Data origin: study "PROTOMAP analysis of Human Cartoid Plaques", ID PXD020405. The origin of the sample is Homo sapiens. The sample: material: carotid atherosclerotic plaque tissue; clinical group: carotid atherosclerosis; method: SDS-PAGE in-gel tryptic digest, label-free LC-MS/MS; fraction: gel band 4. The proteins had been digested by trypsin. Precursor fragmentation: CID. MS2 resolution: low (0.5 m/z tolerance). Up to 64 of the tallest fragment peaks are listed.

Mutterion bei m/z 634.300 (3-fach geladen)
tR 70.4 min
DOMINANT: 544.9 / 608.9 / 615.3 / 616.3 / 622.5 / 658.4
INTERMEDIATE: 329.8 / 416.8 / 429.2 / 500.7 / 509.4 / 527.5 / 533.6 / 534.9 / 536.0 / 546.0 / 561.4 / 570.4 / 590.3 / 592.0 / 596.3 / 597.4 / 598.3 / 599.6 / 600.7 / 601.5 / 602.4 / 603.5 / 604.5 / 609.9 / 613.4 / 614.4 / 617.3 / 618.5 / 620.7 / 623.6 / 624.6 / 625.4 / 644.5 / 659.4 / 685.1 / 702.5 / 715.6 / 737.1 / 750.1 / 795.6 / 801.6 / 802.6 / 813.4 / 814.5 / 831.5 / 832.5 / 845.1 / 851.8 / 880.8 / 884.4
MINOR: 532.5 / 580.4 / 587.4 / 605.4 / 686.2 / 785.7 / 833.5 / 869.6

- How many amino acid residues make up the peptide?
  Peptide length = 18 residues.

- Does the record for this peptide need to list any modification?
  The answer is yes: propionamide on C12.

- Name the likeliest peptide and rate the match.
  GLEEGQAQAGQC[Propionamide]PSLEGR 90%

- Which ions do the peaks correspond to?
  b4 429.2 | y9++ 509.4 | y10++ 544.9 | y5 561.4 | b6-H2O 596.3 | y11++ 608.9 | b6 614.4 | b12++ 622.5 | y12++ 644.5 | y6 658.4 | y6 isotope 659.4 | y14++ 737.1 | y15++ 801.6 | b8 813.4 | b8 isotope 814.5 | y7 832.5 | y7 isotope 833.5 | b9 884.4

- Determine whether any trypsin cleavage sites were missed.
  Zero.

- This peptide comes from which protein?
  EMILIN-1 (EMILIN1, Q9Y6C2), residues 709 to 726.

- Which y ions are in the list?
  y5, y6, y7, y9, y10, y11, y12, y14 and y15.